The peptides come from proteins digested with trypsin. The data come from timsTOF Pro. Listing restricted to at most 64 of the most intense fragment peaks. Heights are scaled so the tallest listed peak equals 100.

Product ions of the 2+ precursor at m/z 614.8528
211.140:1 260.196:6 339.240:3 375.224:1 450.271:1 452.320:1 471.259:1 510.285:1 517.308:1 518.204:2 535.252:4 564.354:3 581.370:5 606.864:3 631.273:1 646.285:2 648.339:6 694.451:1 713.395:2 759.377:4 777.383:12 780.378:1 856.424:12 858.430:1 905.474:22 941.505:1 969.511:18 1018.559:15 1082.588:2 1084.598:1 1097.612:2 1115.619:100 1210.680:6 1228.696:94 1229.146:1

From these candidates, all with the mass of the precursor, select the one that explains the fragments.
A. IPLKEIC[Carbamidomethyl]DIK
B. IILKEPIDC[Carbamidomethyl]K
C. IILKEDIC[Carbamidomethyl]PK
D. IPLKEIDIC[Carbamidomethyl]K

Pick A, IPLKEIC[Carbamidomethyl]DIK. Count the b and y ions that match: 14 for A, 4 for B, 2 for C and 11 for D.

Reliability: confident, 99%
Fragment annotation: 211.140 [b2], 260.196 [y2], 339.240 [int(PLK)], 375.224 [y3], 452.320 [b4], 535.252 [y4], 581.370 [b5], 648.339 [y5], 694.451 [b6], 759.377 [y6-H2O], 777.383 [y6], 905.474 [y7], 969.511 [b8], 1018.559 [y8], 1082.588 [b9], 1097.612 [y9-H2O], 1115.619 [y9], 1228.696 [precursor]